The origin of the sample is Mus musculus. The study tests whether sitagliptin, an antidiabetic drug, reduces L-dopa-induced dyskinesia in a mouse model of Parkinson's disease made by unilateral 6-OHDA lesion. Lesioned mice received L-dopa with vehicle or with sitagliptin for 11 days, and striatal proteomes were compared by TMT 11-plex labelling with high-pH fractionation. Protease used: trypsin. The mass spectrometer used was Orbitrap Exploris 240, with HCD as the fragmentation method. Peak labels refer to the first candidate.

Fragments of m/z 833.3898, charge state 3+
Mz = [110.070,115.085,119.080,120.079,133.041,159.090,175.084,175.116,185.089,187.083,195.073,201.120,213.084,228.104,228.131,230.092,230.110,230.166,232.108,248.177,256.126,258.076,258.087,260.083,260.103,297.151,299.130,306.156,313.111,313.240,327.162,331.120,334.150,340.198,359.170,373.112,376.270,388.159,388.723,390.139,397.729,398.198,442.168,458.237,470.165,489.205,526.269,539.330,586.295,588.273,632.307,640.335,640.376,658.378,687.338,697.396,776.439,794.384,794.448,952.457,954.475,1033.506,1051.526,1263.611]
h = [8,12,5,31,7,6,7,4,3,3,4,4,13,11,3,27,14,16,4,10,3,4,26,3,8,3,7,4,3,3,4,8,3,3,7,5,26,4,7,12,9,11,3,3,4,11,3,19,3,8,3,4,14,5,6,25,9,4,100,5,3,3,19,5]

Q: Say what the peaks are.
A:
m/z 376.27: y1 +K[TMT6plex]
m/z 539.33: y2 +Y
m/z 640.38: y3 +T
m/z 697.40: y4 +G
m/z 794.45: y5 +P
m/z 397.73: y5(2+)
m/z 954.48: y6 +C[Carbamidomethyl]
m/z 1051.53: y7 +P
m/z 526.27: y7(2+)
m/z 1263.61: y9 +PD
m/z 632.31: y9(2+)
m/z 230.11: b2 +TQ
m/z 390.14: b3 +C[Carbamidomethyl]
m/z 489.21: b4 +V
m/z 588.27: b5 +V
m/z 687.34: b6 +V
m/z 340.20: y4-H2O(2+)
m/z 776.44: y5-H2O
m/z 388.72: y5-H2O(2+)
m/z 1033.51: y7-H2O
m/z 213.08: b2-NH3
m/z 373.11: b3-NH3
m/z 228.13: int. VAG
m/z 230.09: int. PC[Carbamidomethyl]-CO
m/z 232.11: int. C[Carbamidomethyl]V-CO
m/z 256.13: int. PGT
m/z 258.09: int. PC[Carbamidomethyl]
m/z 260.08: int. GSD
m/z 260.10: int. C[Carbamidomethyl]V
m/z 331.12: int. AGSD
m/z 359.17: int. C[Carbamidomethyl]VV
m/z 388.16: int. QC[Carbamidomethyl]V
m/z 458.24: int. C[Carbamidomethyl]VVV
m/z 470.17: int. PDPC[Carbamidomethyl]
m/z 120.08: immonium F
m/z 133.04: immonium C(cam)
m/z 230.17: tag ion

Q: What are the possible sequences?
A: TQC[Carbamidomethyl]VVVAGSDAFPDPC[Carbamidomethyl]PGTYK[TMT6plex], probability 0.99